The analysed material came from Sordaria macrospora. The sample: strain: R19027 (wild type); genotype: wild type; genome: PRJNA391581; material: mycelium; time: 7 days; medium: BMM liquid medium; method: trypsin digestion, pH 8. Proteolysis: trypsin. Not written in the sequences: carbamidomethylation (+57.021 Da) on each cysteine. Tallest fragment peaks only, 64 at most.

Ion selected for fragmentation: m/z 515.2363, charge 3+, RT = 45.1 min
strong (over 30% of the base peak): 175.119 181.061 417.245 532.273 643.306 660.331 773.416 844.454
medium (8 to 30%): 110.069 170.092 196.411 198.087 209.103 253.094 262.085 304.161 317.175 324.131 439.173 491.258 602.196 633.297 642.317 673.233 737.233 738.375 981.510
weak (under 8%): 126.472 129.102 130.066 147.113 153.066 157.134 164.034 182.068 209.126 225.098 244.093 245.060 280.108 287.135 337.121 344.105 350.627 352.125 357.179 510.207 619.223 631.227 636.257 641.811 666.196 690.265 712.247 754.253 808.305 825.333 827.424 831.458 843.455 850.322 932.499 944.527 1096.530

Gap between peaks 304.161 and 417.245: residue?
The spacing of 113.084 matches leucine or isoleucine (L/I), whose residue mass is 113.084.

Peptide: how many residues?
It contains 12 residues.

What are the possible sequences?
NM[Oxidation]WDHALQDIER
Est. probability: 99%

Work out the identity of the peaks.
110.069,H immonium
175.119,y1
198.087,b2-64
209.103,internal HA
209.126,y3(2+)
225.098,internal DH-28
244.093,internal QD
245.060,b2-17
253.094,internal DH
262.085,b2
287.135,y2-17
304.161,y2
324.131,internal DHA
350.627,b5(2+)
357.179,internal LQD
417.245,y3
439.173,internal WDH
491.258,y8(2+)
510.207,internal WDHA
532.273,y4
633.297,y10-17(2+)
641.811,y10(2+)
642.317,y5-18
643.306,y5-17
660.331,y5
754.253,b6-17
773.416,y6
827.424,y7-17
844.454,y7
981.510,y8
1096.530,y9

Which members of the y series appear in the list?
y1, y2, y3, y4, y5, y6, y7, y8, y9 and y10.

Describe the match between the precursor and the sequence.
By calculation the m/z is 515.2368, which means an error of -0.9 ppm.

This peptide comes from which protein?
Actin-like ATPase domain-containing protein (SMACR_05288, A0A8S8ZKZ6), residues 188 to 199.

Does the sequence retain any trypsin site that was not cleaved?
Count: 0.